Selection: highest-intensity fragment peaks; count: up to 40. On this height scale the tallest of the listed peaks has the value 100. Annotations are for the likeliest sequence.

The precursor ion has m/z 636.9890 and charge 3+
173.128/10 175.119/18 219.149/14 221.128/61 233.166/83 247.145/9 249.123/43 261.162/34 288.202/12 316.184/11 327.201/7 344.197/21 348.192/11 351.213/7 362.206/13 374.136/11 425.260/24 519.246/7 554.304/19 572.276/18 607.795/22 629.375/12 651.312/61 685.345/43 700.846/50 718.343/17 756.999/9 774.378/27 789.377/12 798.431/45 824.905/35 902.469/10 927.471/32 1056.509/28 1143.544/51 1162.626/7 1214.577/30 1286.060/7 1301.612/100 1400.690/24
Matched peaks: y11 1301.612; a2 233.166; internal TF-CO 221.128; y11 2+ 651.312; y9 1143.544; y12 2+ 700.846; y6 798.431; y5 685.345; internal TF 249.123; y14 2+ 824.905; b2 261.162; y7 927.471; y10 1214.577; y8 1056.509; y13 2+ 774.378; y3 425.260; y12 1400.690; y10 2+ 607.795; b3-H2O 344.197; y4 554.304; y1 175.119; y9 2+ 572.276; internal FV-CO 219.149; b3 362.206; y2 288.202; internal TFV 348.192; internal FV 247.145
Suggested sequence: FLTFVSASEELMEHLR
Chance of being right: 0.99
Mods: none
Monoisotopic mass: 1907.9451 Da
Precursor error: +0.0 ppm
Matched intensity: 88%
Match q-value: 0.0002
Observed mass: 1907.945 Da

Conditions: Material from Arabidopsis thaliana was analysed. The proteins underwent trypsin digestion. MS used: Q Exactive.